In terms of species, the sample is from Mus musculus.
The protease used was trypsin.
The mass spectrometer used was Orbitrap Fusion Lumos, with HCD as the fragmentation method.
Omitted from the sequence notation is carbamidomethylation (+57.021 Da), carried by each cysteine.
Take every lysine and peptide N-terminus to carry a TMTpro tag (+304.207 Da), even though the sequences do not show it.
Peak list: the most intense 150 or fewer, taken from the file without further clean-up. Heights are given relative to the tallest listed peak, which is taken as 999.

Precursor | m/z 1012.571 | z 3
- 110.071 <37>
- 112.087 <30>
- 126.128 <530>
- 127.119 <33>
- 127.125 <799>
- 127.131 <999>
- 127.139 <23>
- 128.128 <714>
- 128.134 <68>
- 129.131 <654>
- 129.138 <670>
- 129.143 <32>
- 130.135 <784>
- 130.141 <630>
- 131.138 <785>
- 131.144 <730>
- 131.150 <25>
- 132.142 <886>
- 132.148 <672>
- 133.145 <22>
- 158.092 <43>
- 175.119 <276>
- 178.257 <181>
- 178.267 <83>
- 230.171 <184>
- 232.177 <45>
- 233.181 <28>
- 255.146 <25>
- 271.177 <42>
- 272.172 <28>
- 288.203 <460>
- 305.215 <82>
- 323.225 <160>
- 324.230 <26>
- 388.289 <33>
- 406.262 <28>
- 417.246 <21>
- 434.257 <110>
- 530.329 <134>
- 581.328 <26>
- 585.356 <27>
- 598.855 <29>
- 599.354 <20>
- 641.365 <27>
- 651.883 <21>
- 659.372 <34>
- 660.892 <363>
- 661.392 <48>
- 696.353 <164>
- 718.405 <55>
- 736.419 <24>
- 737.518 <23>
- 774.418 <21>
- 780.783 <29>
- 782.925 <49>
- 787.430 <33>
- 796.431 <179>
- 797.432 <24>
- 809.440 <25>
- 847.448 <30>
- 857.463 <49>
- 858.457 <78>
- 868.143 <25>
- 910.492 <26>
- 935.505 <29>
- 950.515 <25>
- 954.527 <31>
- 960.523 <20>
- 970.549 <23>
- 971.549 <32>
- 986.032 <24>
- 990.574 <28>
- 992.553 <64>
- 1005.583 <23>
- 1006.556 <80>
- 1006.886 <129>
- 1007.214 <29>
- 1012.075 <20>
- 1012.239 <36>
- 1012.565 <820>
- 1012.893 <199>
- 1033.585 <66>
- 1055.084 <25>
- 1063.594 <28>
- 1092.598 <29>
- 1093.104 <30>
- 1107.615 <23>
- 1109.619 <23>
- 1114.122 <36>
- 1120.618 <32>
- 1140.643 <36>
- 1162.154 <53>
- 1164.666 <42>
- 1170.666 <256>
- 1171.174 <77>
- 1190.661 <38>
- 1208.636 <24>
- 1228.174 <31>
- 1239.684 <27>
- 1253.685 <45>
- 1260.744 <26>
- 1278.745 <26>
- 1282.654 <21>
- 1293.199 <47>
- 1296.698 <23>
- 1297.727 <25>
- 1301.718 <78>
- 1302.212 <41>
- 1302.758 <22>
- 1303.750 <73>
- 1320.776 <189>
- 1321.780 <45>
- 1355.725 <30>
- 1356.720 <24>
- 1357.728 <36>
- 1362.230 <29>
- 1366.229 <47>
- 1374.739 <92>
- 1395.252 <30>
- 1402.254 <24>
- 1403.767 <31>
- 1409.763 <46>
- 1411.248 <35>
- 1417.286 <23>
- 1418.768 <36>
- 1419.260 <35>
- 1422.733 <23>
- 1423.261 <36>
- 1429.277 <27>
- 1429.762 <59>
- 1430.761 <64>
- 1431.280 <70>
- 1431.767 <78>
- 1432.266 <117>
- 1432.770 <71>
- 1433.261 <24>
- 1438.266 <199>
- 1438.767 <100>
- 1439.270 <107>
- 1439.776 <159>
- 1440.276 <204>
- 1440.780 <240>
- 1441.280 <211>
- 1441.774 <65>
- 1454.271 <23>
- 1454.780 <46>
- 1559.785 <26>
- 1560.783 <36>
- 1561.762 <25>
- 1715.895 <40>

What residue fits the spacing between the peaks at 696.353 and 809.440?
The gap equals 113.087 and corresponds to leucine or isoleucine (L/I), which has a residue mass of 113.084.

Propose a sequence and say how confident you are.
EFDLTKEEDLAALRHEIELR, highly likely

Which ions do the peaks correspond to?
127.131 tag reporter, 132.142 tag reporter, 1012.565 p 3+, 127.125 tag reporter, 131.138 tag reporter, 130.135 tag reporter, 131.144 tag reporter, 128.128 tag reporter, 132.148 tag reporter, 129.138 tag reporter, 129.131 tag reporter, 130.141 tag reporter, 126.128 tag reporter, 288.203 y2, 660.892 y11 2+, 175.119 y1, 1170.666 y17 2+, 1012.893 p 3+ isotope, 1320.776 y11, 796.431 y6, 696.353 b3, 530.329 y4, 1006.886 p-H2O 3+ isotope, 434.257 b1, 1374.739 b18 2+, 305.215 cleaved tag, 1006.556 p-H2O 3+, 1301.718 y19 2+, 858.457 b9 2+, 1171.174 y17 2+ isotope, 1303.750 y11-NH3, 128.134 tag reporter, 718.405 y12 2+, 1162.154 y17-NH3 2+, 782.925 y13 2+, 661.392 y11 2+ isotope, 1366.229 b18-NH3 2+, 1293.199 y19-NH3 2+, 1321.780 y11 isotope, 1253.685 b16 2+, 158.092 y1-NH3, 271.177 y2-NH3, 1302.212 y19 2+ isotope, 1715.895 b9, 1190.661 y10-NH3, 110.071 H immonium, 1418.768 y12-NH3, 1114.122 y16 2+, 659.372 y5, 127.119 tag reporter, 1120.618 b14 2+, 129.143 tag reporter, 1228.174 y18 2+, 847.448 y14 2+, 112.087 R-NH3 immonium, 1007.214 p-H2O 3+ 2nd isotope, 780.783 y17 3+, 935.505 y7-NH3, 406.262 a1, 1063.594 y15 2+, 641.365 y5-H2O, 581.328 b2, 910.492 b5, 131.150 tag reporter, 809.440 b4, 950.515 b11 2+, 868.143 y19 3+, 1055.084 y15-NH3 2+, 736.419 b7 2+, 797.432 y6 isotope, 986.032 b12 2+, 127.139 tag reporter, 1302.758 y11-H2O, 133.145 tag reporter, 417.246 y3, 651.883 y11-H2O 2+, 774.418 y13-NH3 2+